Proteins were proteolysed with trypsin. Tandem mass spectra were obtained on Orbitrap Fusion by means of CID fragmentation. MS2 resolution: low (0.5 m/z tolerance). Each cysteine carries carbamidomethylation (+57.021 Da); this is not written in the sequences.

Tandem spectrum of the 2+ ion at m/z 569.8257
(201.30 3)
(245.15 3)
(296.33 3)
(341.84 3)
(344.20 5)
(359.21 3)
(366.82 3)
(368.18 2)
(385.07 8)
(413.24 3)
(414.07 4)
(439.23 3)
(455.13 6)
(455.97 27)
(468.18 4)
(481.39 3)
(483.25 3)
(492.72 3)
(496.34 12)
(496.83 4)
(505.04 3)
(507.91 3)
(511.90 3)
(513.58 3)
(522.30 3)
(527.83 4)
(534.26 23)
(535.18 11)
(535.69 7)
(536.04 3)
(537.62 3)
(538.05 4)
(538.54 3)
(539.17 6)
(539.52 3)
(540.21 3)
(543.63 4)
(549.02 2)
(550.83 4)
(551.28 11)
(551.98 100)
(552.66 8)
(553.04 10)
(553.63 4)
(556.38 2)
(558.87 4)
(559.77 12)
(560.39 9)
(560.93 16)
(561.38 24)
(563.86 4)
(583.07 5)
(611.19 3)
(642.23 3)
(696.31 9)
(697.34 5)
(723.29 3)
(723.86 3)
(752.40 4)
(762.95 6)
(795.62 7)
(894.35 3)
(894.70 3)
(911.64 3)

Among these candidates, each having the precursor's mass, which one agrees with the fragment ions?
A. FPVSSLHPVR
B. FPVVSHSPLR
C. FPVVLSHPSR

C.

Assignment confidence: 99%
Peaks accounted for: 560.93 p-18^2 | 496.34 y4 | 696.31 y6 | 344.20 b3 | 697.34 y6 isotope | 359.21 y3 | 556.38 b5